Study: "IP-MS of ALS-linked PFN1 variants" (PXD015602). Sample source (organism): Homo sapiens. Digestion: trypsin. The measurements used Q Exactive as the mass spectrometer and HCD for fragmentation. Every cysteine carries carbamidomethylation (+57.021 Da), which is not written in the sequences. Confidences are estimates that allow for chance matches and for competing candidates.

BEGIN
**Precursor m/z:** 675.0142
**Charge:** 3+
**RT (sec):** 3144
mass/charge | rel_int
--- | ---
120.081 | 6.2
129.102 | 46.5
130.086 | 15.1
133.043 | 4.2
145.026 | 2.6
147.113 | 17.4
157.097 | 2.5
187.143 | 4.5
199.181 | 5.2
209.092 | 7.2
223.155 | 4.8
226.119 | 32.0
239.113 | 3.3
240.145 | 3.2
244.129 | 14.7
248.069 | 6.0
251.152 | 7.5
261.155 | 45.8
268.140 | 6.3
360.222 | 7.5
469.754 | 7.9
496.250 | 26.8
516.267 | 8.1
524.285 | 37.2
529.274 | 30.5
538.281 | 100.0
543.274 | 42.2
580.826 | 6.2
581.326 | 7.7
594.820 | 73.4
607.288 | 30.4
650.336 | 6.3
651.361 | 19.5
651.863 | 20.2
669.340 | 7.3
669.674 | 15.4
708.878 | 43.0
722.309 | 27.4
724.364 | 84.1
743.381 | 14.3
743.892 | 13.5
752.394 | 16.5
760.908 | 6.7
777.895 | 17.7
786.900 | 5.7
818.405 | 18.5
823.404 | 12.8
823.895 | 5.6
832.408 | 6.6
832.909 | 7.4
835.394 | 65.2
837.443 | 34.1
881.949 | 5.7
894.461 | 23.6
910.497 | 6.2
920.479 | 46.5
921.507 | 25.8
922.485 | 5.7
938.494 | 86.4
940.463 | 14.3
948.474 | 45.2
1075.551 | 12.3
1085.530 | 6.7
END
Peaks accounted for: {"147.113": "y1", "261.155": "y2", "360.222": "y3", "607.288": "y5", "722.309": "y6", "835.394": "y7", "948.474": "y8", "1085.530": "y9", "543.274": "y9++", "650.336": "y11++", "268.140": "b2", "496.250": "b4", "724.364": "b6", "837.443": "b7", "938.494": "b8", "469.754": "b8++", "1075.551": "b9", "538.281": "b9++", "594.820": "b10++", "651.361": "b11++", "708.878": "b12++", "752.394": "b13++", "832.408": "b14++", "881.949": "b15++", "129.102": "y1-H2O", "130.086": "y1-NH3", "244.129": "y2-NH3", "920.479": "b8-H2O", "529.274": "b9-H2O++", "743.381": "b13-H2O++", "823.404": "b14-H2O++", "823.895": "b14-NH3++", "240.145": "a2", "910.497": "a8", "669.340": "p-NH3+++", "223.155": "int. HL-CO", "239.113": "int. TH", "248.069": "int. SC", "251.152": "int. HL", "133.043": "immonium C(cam)", "651.863": "b11++ isotope", "669.674": "p-NH3+++ isotope", "832.909": "b14++ isotope"}
Leading candidate: (pyro)-QRLDIDLTHLIDSCVNK
Estimated confidence: 0.99
Chemical formula: C86H143N25O29S | Monoisotopic mass: 2022.0204 Da | Share of listed intensity explained: 81% | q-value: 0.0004 | Source protein: Protein diaphanous homolog 2 (DIAPH2, O60879) | Location: 471-487 | Taxon: Homo sapiens | Residues whose order the peaks leave open: Q1-R2, L3-D4, I5-D6